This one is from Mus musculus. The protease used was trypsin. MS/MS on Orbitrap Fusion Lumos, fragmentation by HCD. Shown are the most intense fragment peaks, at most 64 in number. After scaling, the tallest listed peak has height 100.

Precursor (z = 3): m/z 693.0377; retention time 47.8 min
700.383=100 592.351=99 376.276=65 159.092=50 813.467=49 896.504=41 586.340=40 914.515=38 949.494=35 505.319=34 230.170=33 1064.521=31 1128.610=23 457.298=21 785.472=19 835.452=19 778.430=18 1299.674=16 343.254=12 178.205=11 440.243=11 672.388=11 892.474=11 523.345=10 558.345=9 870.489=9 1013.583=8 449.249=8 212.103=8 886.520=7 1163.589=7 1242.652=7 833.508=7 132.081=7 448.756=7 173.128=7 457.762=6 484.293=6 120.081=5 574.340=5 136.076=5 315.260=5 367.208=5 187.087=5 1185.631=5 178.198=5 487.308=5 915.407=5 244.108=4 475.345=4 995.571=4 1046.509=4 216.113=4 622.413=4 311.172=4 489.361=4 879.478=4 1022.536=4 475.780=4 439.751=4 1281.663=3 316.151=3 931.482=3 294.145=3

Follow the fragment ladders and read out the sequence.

A neutral mass of 2076.091 Da follows from the precursor at m/z 693.0377 with charge 3+.

y ions read from the C-terminal end; the starting point is water plus a proton (19.018):
y1 376.276: +357.258 = K(+229.16)
y2 505.319: +129.043 = E
y3 592.351: +87.032 = S
y4 778.430: +186.079 = W
y5 835.452: +57.022 = G
y6 892.474: +57.022 = G
y7 949.494: +57.020 = G
y8 1064.521: +115.027 = a mass that would fit D
y9 1163.589: +99.068 = V
Subtract the last y ion from the whole peptide (MH+): 913.51 = residues left unassigned

b ladder, starting at 1.007 for a proton, read from the N-terminus:
b1 343.254: +342.247 = L/I with the terminal +229.16
b2 457.298: +114.044 = N
b3 586.340: +129.042 = E
b4 700.383: +114.043 = N
b5 813.467: +113.084 = L/I
b6 914.515: +101.048 = T
b7 1013.583: +99.068 = V
b8 1128.610: +115.027 = a mass that would fit D
b9 1185.631: +57.021 = G
b10 1242.652: +57.021 = G
b11 1299.674: +57.022 = G

Together the steps give (tmt)-LNENLTV[gap 115.027]GGGWSEK(tmt), with each open stretch written as its mass. Mass does not tell L from I, so L stands for either.

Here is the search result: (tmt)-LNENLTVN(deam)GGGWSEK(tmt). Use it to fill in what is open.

115.027 Da is N(deam), whose residues add up to 115.027.
The whole peptide comes to 2076.089 Da, against 2076.091 measured.

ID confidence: very strong
Matched peaks: 159.092 W immonium, 216.113 GW-CO internal, 230.170 tag ion, 244.108 GW internal, 315.260 a1+, 316.151 TVN(deam) internal, 343.254 b1+, 376.276 y1+, 457.298 b2+, 487.308 y2-H2O+, 505.319 y2+, 558.345 a3+, 574.340 y3-H2O+, 586.340 b3+, 592.351 y3+, 672.388 a4+, 700.383 b4+, 778.430 y4+, 785.472 a5+, 813.467 b5+, 835.452 y5+, 886.520 a6+, 892.474 y6+, 896.504 b6-H2O+, 914.515 b6+, 931.482 y7-H2O+, 949.494 y7+, 995.571 b7-H2O+, 1013.583 b7+, 1046.509 y8-H2O+, 1064.521 y8+, 1128.610 b8+, 1163.589 y9+, 1185.631 b9+, 1242.652 b10+, 1281.663 b11-H2O+, 1299.674 b11+